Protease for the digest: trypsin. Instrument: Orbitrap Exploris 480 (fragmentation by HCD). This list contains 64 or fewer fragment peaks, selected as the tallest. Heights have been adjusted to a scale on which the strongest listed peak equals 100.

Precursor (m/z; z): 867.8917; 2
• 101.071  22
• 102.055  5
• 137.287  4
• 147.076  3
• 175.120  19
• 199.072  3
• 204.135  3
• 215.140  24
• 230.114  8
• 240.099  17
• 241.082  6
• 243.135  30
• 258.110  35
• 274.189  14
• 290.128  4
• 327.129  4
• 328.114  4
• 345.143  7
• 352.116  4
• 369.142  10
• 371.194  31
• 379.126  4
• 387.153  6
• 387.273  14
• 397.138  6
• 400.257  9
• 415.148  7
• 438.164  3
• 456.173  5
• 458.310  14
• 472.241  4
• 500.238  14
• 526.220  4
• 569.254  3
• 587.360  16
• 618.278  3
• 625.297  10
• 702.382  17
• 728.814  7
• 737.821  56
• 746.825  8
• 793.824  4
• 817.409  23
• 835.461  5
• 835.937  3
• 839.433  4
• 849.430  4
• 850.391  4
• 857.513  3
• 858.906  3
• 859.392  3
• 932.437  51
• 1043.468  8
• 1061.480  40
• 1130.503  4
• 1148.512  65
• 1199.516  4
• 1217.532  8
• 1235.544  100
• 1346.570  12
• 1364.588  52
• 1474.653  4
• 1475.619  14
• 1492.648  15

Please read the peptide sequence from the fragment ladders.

Neutral mass 1733.769 Da (precursor m/z 867.8917, 2+).

y ladder as read from the C-terminus, with water plus a proton (19.018) as the base:
y1 175.120: +156.102 = R
y2 274.189: +99.069 = V
y3 387.273: +113.084 = L/I
y4 458.310: +71.037 = A
y5 587.360: +129.050 = E
y6 702.382: +115.022 = D
y7 817.409: +115.027 = D
y8 932.437: +115.028 = D
y9 1061.480: +129.043 = E
y10 1148.512: +87.032 = S
y11 1235.544: +87.032 = S
y12 1364.588: +129.044 = E
y13 1492.648: +128.060 = Q
Last y -> MH+ (whole peptide): 242.13 = a mass that would fit E + L/I, or K + N

b-ion series, N-terminus onward, starting at 1.007 (a proton):
b2 243.135: +242.128 = a mass that would fit E + L/I, or K + N
b3 371.194: +128.059 = Q
b4 500.238: +129.044 = E

Together the steps give {242.128}QESSEDDDEALVR, with each open stretch written as its mass. I and L are not distinguished.

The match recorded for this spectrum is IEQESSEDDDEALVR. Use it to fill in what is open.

IE weighs 242.127, for the gap of 242.128.
The peptide's calculated mass is 1733.759 Da.

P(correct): 99%
Fragment ions:
175.120	y1
274.189	y2
387.273	y3
458.310	y4
587.360	y5
702.382	y6
817.409	y7
932.437	y8
1061.480	y9
1148.512	y10
1235.544	y11
618.278	y11++
1364.588	y12
1492.648	y13
746.825	y13++
243.135	b2
371.194	b3
500.238	b4
1043.468	y9-H2O
1130.503	y10-H2O
1217.532	y11-H2O
1346.570	y12-H2O
1475.619	y13-NH3
737.821	y13-H2O++
569.254	b5-H2O
215.140	a2
472.241	a4
230.114	internal EQ-CO
240.099	internal EQ-H2O
258.110	internal EQ
327.129	internal QES-H2O
345.143	internal QES
369.142	internal EQE-H2O
387.153	internal EQE
101.071	immonium Q
102.055	immonium E